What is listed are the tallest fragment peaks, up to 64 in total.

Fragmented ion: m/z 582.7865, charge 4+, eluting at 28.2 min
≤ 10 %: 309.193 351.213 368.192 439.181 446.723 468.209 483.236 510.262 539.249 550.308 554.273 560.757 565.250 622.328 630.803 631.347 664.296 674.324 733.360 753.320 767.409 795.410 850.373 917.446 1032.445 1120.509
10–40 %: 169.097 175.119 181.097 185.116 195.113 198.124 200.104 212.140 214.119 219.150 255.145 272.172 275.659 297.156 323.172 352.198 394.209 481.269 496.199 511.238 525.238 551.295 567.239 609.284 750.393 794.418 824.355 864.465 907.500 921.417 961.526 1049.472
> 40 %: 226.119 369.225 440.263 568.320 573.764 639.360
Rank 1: [Carbamidomethyl]-AAAPQAWAGPMEEPPQAQAPPR (40%) / AAAPQAWAGPMEE[Carbamidomethyl]PPQAQAPPR (15%) / AAAPQAWAGPME[Carbamidomethyl]EPPQAQAPPR (15%)
Labelled peaks, assuming the first:
175.12,y1
272.17,y2
369.23,y3
185.12,y3++
440.26,y4
568.32,y5
639.36,y6
767.41,y7
864.47,y8
961.53,y9
481.27,y9++
200.10,b2
368.19,b4
255.15,y2-NH3
351.21,y3-H2O
352.20,y3-NH3
551.30,y5-NH3
622.33,y6-NH3
750.39,y7-NH3
169.10,AP internal
195.11,PP internal
198.12,PQ-CO internal
226.12,PQ internal
297.16,APQ internal
323.17,PPQ internal
394.21,PPQA internal
483.24,PQAW internal
554.27,PQAWA internal

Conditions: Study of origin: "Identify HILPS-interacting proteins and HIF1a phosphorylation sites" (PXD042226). The material is from Homo sapiens. Biotinylated RNA pull-downs run on SDS-PAGE, whole-lane gel slices excised; kinase reactions (PLK1, GST-HIF1a, cold ATP, 30°C 1 h) run on SDS-PAGE, GST-HIF1a bands excised; in-gel digestion, LC-MS/MS on Q Exactive. Experimental condition: material: in vitro kinase reaction (recombinant GST-HIF1a); treatment: kinase: PLK1 T210D (active). The digest was prepared with trypsin. Fragmentation by HCD; spectra measured on Q Exactive.